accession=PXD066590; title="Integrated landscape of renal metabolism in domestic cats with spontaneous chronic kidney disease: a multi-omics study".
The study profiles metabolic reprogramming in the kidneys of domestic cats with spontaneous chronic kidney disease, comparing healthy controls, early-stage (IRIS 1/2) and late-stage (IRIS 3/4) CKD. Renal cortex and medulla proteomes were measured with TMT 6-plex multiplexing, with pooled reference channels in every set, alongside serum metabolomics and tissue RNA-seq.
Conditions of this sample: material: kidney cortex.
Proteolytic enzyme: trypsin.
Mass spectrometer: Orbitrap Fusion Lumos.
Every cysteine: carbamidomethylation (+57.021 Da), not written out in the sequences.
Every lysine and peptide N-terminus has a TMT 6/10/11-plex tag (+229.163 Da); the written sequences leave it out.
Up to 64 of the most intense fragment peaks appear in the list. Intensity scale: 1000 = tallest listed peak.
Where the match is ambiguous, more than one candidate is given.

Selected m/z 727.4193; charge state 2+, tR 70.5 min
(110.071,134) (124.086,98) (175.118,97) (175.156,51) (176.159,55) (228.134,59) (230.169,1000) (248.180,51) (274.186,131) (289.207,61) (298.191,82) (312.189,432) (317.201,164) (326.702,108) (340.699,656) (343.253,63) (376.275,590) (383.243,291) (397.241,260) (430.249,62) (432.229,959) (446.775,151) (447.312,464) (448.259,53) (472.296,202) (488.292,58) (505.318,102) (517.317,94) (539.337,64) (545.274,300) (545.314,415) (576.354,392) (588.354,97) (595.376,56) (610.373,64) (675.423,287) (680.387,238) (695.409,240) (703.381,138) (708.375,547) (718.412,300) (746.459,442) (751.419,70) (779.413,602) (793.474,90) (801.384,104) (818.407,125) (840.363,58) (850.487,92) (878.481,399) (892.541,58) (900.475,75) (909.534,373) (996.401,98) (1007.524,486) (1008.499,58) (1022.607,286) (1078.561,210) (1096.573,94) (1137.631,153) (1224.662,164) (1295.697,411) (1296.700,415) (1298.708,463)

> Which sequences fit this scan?
SDLYAVEAK
ID confidence: confident, 99%
Other possibilities: none found

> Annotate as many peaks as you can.
y1+ (376.275) | y2+ (447.312) | y3+ (576.354) | y4+ (675.423) | y5+ (746.459) | y7+ (1022.607) | y8+ (1137.631) | b1+ (317.201) | b2+ (432.229) | b3+ (545.314) | b4+ (708.375) | b5+ (779.413) | b6+ (878.481) | b7+ (1007.524) | b8+ (1078.561) | a1+ (289.207) | a3+ (517.317) | a5+ (751.419) | a6+ (850.487) | prec-H2O++ (718.412) | whole tag (230.169)

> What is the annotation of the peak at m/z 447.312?
The ion at m/z 447.312 is y2+, corresponding to the last 2 residues (AK), charge 1+.

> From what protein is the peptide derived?
Omega-amidase NIT2 (NIT2, A0ABI7X8I0), residues 264 to 272.

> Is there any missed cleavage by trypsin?
Count: 0.

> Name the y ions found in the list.
y1, y2, y3, y4, y5, y7 and y8.